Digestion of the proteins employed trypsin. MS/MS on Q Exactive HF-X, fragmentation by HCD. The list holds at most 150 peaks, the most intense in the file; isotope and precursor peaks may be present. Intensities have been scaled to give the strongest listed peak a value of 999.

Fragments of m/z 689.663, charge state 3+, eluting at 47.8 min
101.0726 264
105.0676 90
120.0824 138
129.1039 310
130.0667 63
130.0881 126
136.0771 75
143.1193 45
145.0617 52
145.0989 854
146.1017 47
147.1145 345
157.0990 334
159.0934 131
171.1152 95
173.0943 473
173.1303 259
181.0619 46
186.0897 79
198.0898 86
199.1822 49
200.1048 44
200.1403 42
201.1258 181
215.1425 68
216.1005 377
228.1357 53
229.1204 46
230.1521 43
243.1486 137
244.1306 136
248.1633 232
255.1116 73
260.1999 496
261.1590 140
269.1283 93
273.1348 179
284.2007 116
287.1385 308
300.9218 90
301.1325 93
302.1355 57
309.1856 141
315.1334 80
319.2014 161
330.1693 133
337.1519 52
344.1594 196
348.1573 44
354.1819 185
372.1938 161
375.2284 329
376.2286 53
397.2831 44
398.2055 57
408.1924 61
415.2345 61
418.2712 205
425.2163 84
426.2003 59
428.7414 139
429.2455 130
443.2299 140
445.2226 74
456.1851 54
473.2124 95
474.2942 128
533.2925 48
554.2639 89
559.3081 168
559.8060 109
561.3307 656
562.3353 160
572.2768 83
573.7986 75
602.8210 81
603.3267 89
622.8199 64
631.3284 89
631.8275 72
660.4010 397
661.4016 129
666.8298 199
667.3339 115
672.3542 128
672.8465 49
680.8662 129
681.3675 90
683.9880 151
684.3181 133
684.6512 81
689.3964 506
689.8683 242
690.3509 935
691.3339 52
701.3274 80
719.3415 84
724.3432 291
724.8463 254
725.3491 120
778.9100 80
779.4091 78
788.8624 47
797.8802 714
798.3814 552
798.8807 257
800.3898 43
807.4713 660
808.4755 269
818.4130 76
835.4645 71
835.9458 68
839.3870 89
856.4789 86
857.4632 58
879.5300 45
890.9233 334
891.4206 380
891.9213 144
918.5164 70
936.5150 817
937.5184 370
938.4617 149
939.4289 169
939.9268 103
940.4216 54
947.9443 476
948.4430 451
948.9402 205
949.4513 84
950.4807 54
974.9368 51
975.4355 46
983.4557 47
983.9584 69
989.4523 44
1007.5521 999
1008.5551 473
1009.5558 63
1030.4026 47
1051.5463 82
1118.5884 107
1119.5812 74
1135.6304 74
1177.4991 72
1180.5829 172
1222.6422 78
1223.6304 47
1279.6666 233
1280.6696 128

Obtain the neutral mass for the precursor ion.
Neutral mass: 2065.967 Da; formula: (m/z − 1.00728) × 3.

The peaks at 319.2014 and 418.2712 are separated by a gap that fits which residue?
The gap equals 99.0698 and corresponds to valine (V), which has a residue mass of 99.0684.

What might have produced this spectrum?
1. TANWFDADRDDNLDVATK (confidence 99%)

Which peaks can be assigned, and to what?
| m/z | ion |
|---|---|
| 147.1145 | y1 |
| 248.1633 | y2 |
| 319.2014 | y3 |
| 418.2712 | y4 |
| 573.7986 | y10++ |
| 666.8298 | y12++ |
| 724.3432 | y13++ |
| 797.8802 | y14++ |
| 890.9233 | y15++ |
| 947.9443 | y16++ |
| 983.4557 | y17++ |
| 173.0943 | b2 |
| 287.1385 | b3 |
| 129.1039 | y1-H2O |
| 130.0881 | y1-NH3 |
| 230.1521 | y2-H2O |
| 201.1258 | y4-NH3++ |
| 939.4289 | y16-NH3++ |
| 269.1283 | b3-H2O |
| 145.0989 | a2 |
| 683.9880 | precursor-NH3+++ |
| 120.0824 | F immonium |
| 159.0934 | W immonium |
| 146.1017 | a2 iso1 |
| 667.3339 | y12++ iso1 |
| 684.3181 | precursor-NH3+++ iso1 |
| 684.6512 | precursor-NH3+++ iso2 |
| 724.8463 | y13++ iso1 |
| 725.3491 | y13++ iso2 |
| 798.3814 | y14++ iso1 |
| 798.8807 | y14++ iso2 |
| 891.4206 | y15++ iso1 |
| 891.9213 | y15++ iso2 |
| 939.9268 | y16-NH3++ iso1 |
| 940.4216 | y16-NH3++ iso2 |
| 948.4430 | y16++ iso1 |
| 948.9402 | y16++ iso2 |
| 983.9584 | y17++ iso1 |